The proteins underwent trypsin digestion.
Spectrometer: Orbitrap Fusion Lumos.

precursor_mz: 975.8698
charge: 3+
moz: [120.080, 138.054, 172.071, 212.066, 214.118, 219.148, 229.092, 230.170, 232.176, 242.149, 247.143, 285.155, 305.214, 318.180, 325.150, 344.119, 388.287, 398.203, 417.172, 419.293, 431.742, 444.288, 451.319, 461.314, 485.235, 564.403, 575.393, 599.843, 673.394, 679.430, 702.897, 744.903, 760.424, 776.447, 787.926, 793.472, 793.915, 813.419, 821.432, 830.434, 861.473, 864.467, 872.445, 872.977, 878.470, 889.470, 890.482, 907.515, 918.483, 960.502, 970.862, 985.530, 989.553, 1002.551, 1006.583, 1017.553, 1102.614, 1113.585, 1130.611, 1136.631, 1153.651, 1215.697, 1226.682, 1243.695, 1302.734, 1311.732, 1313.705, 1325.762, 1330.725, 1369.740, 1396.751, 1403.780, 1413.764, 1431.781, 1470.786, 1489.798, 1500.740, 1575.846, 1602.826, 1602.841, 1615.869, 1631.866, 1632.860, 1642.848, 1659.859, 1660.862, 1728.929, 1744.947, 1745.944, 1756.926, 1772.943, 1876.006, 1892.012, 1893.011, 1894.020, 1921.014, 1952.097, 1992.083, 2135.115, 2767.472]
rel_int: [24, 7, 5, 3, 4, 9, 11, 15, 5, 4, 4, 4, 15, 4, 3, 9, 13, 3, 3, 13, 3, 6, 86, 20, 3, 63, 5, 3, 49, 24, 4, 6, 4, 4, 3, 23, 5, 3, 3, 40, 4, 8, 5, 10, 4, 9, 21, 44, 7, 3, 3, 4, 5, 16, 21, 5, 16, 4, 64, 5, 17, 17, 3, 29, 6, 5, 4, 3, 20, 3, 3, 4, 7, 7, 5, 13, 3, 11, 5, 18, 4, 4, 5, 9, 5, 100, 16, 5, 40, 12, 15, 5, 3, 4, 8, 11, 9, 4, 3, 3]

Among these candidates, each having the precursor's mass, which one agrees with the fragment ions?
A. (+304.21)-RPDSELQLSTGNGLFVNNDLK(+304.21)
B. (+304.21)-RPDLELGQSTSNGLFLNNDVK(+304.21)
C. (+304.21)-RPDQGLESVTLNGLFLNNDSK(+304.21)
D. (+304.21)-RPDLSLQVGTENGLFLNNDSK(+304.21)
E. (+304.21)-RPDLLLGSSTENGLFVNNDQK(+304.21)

A
Ion types: b and y; matched: 22 for A, 11 for B, 4 for C, 4 for D and 4 for E.

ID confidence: 99%
Labelled peaks: y1 = 451.319, y2 = 564.403, y3 = 679.430, y4 = 793.472, y5 = 907.515, y6 = 1006.583, y7 = 1153.651, b1 = 461.314, b3 = 673.394, b4 = 760.424, b5 = 889.470, b6 = 1002.551, b7 = 1130.611, b8 = 1243.695, b9 = 1330.725, b10 = 1431.781, b11^2 = 744.903, b12 = 1602.841, b13 = 1659.859, b13^2 = 830.434, b14 = 1772.943, b15^2 = 960.502, y4-NH3 = 776.447, y5-NH3 = 890.482, y6-NH3 = 989.553, y7-NH3 = 1136.631, b5-NH3 = 872.445, b6-NH3 = 985.530, b7-NH3 = 1113.585, b9-NH3 = 1313.705, b10-H2O = 1413.764, b11-H2O = 1470.786, b13-H2O^2 = 821.432, b14-NH3^2 = 878.470, a5 = 861.473, a7 = 1102.614, a8 = 1215.697, a9 = 1302.734, a10 = 1403.780, a13 = 1631.866, a14 = 1744.947, internal GN = 172.071, internal VN = 214.118, internal FV-CO = 219.148, internal NN = 229.092, internal LQ = 242.149, internal FV = 247.143, internal NGL = 285.155, internal GLF = 318.180, internal NND = 344.119, F immonium = 120.080, tag ion = 305.214, a13 iso1 = 1632.860